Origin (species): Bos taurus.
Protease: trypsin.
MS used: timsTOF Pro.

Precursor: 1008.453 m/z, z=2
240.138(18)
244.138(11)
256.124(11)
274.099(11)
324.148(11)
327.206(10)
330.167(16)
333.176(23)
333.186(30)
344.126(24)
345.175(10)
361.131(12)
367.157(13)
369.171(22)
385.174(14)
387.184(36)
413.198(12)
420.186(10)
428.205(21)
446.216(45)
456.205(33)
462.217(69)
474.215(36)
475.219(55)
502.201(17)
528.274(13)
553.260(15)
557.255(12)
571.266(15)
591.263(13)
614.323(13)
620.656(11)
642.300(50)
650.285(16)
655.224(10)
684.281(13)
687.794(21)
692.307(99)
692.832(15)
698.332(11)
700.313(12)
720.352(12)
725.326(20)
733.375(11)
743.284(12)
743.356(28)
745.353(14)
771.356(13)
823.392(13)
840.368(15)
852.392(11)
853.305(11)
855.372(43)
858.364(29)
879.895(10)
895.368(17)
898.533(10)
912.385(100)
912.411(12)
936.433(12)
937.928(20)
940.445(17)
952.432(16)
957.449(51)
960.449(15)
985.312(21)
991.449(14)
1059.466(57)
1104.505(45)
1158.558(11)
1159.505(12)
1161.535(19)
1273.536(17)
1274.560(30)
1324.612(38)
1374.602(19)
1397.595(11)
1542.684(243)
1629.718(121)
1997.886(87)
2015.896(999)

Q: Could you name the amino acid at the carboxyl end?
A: Lysine (K)

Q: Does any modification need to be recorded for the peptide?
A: None.

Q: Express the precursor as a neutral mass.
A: M = (m/z − 1.00728) × 2 = 2014.891 Da.

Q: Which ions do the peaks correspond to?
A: 2015.896 is parent | 1542.684 is y14 | 1629.718 is y15 | 912.385 is y8 | 692.307 is y6 | 462.217 is y4 | 1059.466 is y9 | 957.449 is b10 | 642.300 is b7 | 1104.505 is b11 | 855.372 is y7 | 1324.612 is b13 | 474.215 is b5 | 387.184 is b4 | 456.205 is b5-H2O | 858.364 is b9 | 743.356 is b8 | 333.176 is y3 | 369.171 is b4-H2O | 687.794 is y12++ | 1161.535 is b12 | 1374.602 is y12 | 240.138 is b3-H2O | 895.368 is y8-NH3 | 1273.536 is y11 | 553.260 is b6-H2O | 571.266 is b6 | 840.368 is b9-H2O | 591.263 is y5 | 936.433 is y17++ | 879.895 is y16++

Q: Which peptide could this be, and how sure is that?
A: GSLESPATDVFGYTEEGEK - near certain, 99%

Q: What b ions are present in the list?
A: b4, b5, b6, b7, b8, b9, b10, b11, b12 and b13.

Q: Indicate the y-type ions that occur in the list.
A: y3, y4, y5, y6, y7, y8, y9, y11, y12, y14, y15, y16 and y17.